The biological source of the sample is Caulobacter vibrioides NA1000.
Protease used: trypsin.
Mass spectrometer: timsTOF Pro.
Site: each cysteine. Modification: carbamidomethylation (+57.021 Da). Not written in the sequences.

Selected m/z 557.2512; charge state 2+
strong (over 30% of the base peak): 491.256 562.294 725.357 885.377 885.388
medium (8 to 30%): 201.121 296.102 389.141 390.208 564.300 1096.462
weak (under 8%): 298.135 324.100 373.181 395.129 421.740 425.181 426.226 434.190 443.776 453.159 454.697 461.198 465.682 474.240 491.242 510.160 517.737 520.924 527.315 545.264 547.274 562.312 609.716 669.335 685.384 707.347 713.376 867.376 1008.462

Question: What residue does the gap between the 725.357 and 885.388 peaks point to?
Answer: Observed difference: 160.031. Matching residue: cysteine (C) with carbamidomethylation. Residue mass: 160.031.

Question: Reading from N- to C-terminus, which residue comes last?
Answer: Arginine [R].

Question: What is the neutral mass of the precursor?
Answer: 1112.488 Da, which is the difference m/z − 1.00728 multiplied by 2.

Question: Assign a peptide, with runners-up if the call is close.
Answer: DICYATTNR - 0.99

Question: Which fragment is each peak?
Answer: 201.121 is a2, 324.100 is internal CY, 373.181 is y3-NH3, 390.208 is y3, 434.190 is y7-H2O(2+), 491.256 is y4, 545.264 is y5-NH3, 562.294 is y5, 707.347 is y6-H2O, 725.357 is y6, 867.376 is y7-H2O, 885.388 is y7

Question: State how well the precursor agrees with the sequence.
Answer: Referenced to the computed m/z of 557.2533, the error is -3.8 ppm.

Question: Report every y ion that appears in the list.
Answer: y3, y4, y5, y6 and y7.

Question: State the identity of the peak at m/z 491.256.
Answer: That peak, m/z 491.256, is y4: the last 4 residues (TTNR), charge 1+.

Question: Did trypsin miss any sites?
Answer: No missed sites.